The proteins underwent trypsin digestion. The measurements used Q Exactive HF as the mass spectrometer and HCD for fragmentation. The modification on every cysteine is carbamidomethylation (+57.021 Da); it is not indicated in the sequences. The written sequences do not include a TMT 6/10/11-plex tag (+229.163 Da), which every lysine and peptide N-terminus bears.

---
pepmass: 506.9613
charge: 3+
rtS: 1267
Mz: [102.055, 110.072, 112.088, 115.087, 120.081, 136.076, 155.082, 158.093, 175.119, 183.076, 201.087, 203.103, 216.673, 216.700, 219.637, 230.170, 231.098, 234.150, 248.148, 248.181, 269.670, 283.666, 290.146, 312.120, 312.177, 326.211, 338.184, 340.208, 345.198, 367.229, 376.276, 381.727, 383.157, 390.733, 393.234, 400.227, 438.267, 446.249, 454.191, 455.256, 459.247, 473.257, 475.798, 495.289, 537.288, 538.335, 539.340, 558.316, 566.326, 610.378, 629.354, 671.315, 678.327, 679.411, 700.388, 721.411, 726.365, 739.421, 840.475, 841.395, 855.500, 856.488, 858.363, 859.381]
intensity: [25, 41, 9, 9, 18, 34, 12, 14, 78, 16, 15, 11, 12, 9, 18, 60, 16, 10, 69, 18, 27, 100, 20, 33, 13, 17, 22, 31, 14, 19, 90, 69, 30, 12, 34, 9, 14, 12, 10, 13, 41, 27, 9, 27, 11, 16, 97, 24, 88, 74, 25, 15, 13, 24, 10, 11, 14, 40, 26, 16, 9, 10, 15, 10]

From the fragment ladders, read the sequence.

Precursor m/z = 506.9613, charge = 3+, neutral mass = 1517.862 Da.

Starting from water plus a proton (19.018), the y series reads from the C-terminus:
y1 376.276: +357.258 = K(+229.16)
y2 539.340: +163.064 = Y
y3 610.378: +71.038 = A
y4 739.421: +129.043 = E
y5 840.475: +101.054 = T
Gap from the last y ion to MH+: 678.39 = a stretch that the mass alone does not identify

b ladder as read from the N-terminus, with a proton (1.007) as the base:
b2 438.267: +437.260 = a gap, perhaps A + H, after taking off the terminal +229.16
b3 495.289: +57.022 = G
b4 566.326: +71.037 = A
b5 679.411: +113.085 = L/I

What the steps support is [437.260 Da]GALTEAYK; they leave the rest open. Any L could be I.

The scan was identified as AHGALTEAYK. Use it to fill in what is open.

(+229.16)-AH weighs 437.259, for the gap of 437.260.
Its calculated mass is 1517.861 Da, and the precursor gives 1517.862.

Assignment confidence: 98%
Assignments: 102.055 imm(E), 110.072 imm(H), 136.076 imm(Y), 183.076 int EA-H2O, 201.087 int EA, 203.103 int TE-CO, 219.637 b2(2+), 230.170 whole tag, 231.098 int TE, 248.148 b3(2+), 283.666 b4(2+), 340.208 b5(2+), 376.276 y1, 381.727 b6-H2O(2+), 390.733 b6(2+), 438.267 b2, 446.249 b7-H2O(2+), 455.256 b7(2+), 495.289 b3, 538.335 a4, 539.340 y2, 566.326 b4, 610.378 y3, 679.411 b5, 721.411 y4-H2O, 739.421 y4, 840.475 y5